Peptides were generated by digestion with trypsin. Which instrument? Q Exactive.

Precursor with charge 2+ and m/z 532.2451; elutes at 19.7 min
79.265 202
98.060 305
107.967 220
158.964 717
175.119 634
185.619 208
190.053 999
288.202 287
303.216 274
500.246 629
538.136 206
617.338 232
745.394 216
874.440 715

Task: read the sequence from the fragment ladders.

The precursor m/z of 532.2451 at charge 2+ translates to a neutral mass of 1062.476 Da.

y-ion ladder, read starting at the C-terminus, from H2O plus a proton (19.018):
y1 175.119: +156.101 = R
y2 303.216: +128.097 = K
y 617.338: +314.122 = a gap that may be Q + W (this step gives no order)
y 745.394: +128.056 = Q
y 874.440: +129.046 = E
Subtract the last y ion from the whole peptide (MH+): 189.04 = M(+15.99) with the terminal +42.01

These singly charged ions give only part of the sequence: [Acetyl]-M[Oxidation]EQ(314.122 Da)KR.

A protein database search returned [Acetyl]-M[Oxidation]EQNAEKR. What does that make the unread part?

314.122 Da is NAE, whose residues add up to 314.123.
Total: 1062.476 Da calculated, 1062.476 Da from the precursor.

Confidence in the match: 99%
Marked peaks:
190.053 → b1
874.440 → y7
175.119 → y1
500.246 → prec-CH4SO^2+
303.216 → y2
617.338 → y5
745.394 → y6